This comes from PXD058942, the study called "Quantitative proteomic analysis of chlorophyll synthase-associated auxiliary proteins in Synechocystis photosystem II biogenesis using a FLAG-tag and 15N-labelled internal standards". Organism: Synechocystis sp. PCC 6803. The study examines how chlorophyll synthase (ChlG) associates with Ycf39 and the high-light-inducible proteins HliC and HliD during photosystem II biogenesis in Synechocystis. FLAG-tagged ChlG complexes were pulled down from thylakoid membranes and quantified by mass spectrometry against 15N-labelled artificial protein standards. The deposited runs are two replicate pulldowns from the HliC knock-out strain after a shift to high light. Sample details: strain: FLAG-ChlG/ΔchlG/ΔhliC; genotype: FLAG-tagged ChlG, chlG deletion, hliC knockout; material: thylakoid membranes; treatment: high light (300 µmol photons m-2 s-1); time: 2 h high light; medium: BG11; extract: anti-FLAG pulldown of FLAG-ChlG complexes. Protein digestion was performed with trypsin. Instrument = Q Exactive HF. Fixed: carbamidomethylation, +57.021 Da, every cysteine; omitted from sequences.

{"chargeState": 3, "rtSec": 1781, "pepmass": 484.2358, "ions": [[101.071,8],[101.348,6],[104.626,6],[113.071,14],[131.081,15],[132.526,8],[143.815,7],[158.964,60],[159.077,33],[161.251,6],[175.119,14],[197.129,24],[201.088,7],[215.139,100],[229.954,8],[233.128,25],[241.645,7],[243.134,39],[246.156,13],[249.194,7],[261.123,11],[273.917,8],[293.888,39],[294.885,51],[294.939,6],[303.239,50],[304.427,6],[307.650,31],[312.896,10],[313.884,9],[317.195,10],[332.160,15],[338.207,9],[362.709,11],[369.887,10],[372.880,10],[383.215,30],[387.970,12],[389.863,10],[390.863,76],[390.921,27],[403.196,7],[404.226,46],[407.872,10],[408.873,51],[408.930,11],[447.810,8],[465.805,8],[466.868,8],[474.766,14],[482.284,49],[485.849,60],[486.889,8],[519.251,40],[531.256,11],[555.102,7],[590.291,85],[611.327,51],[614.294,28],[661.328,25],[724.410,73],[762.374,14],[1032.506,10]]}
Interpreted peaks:
y1 +R	175.119
y2 +A	246.156
y3 +A	317.195
y4 +S	404.226
y5 +D	519.251
y6 +A	590.291
y7 +A	661.328
y8 +T	762.374
y11 +AAQ	1032.506
b2 +GT	159.077
a2	131.081
internal-PYA	332.160
internal-PYAA	403.196
internal-PYAAQ	531.256
Imm-Q	101.071
Putative IDs:
1) GTPYAAQTAADSAAR [0.99]
Monoisotopic mass: 1449.6848 Da; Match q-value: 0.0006; Observed mass: 1449.686 Da